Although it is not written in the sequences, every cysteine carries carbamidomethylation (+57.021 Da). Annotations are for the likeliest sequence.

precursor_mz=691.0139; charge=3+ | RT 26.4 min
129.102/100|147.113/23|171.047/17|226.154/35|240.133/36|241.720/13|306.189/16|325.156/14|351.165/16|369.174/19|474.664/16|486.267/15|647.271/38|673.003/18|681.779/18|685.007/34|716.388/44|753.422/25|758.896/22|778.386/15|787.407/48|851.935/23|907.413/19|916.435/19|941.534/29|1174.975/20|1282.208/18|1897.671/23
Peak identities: {"y1 +K": 147.113, "y7": 716.388, "y9 +PK": 941.534, "y16(2+)": 758.896, "y17(2+) +G": 787.407, "y18(2+) +E": 851.935, "b2 +[Gln->pyro-Glu]-QK": 240.133, "b3 +E": 369.174, "y1-H2O": 129.102, "b3-H2O": 351.165, "p-H2O(3+)": 685.007, "internal-PK": 226.154}
Top candidate: [Gln->pyro-Glu]-QKEEGSSAAATSPKPAVQSSK (highly likely, 90%)
Modified residues: cyclisation to pyroglutamate on the N-terminus
Precursor error: -1.5 ppm
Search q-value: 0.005
Protein: CBM20 domain-containing protein (Mp_1g09300, A0AAF6AN82)
Residues: 844-864
Species: Marchantia polymorpha

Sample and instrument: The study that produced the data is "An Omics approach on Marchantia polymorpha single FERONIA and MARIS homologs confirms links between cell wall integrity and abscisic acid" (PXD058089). Sample source (organism): Marchantia polymorpha. The sample: run type: fraction series; material: thallus with rhizoids; pooled conditions: Tak-1, Tak-2, Mpfer-1, Mpmri-1; extract: strong cation exchange fractionation; fraction: SCX fraction 6. The digesting enzyme was trypsin. Instrument: Q Exactive Plus, HCD.